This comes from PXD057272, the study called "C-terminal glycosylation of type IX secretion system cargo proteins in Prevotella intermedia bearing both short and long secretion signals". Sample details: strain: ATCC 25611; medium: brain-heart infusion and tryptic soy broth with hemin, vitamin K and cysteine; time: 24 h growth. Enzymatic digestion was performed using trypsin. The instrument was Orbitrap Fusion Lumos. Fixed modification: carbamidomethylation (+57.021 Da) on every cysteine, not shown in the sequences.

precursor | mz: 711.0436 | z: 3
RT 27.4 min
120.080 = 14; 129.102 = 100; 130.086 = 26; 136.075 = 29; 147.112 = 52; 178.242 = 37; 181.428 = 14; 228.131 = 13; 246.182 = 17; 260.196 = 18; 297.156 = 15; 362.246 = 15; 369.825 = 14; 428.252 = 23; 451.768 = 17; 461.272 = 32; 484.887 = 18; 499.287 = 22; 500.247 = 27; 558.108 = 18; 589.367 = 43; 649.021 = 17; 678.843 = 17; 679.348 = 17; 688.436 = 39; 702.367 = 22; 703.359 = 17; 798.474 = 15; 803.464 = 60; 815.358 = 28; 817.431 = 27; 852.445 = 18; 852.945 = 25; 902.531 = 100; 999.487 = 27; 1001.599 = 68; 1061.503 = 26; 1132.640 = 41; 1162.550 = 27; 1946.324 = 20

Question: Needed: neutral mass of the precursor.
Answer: The value is 2130.109 Da, the product of (m/z − 1.00728) and 3.

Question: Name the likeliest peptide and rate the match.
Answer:
1. ADKLANGSNQMVVDVKGTGVK (prob. 99%)

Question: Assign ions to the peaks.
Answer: 902.531: y9 | 129.102: y1-H2O | 1001.599: y10 | 803.464: y8 | 147.112: y1 | 589.367: y6 | 1132.640: y11 | 688.436: y7 | 461.272: y5 | 999.487: b10 | 500.247: b10++ | 130.086: y1-NH3 | 852.945: y17++ M+1 | 428.252: b4 | 499.287: b5 | 852.445: y17++ | 451.768: y9++ | 246.182: y2 | 649.021: y19+++ | 297.156: b3-H2O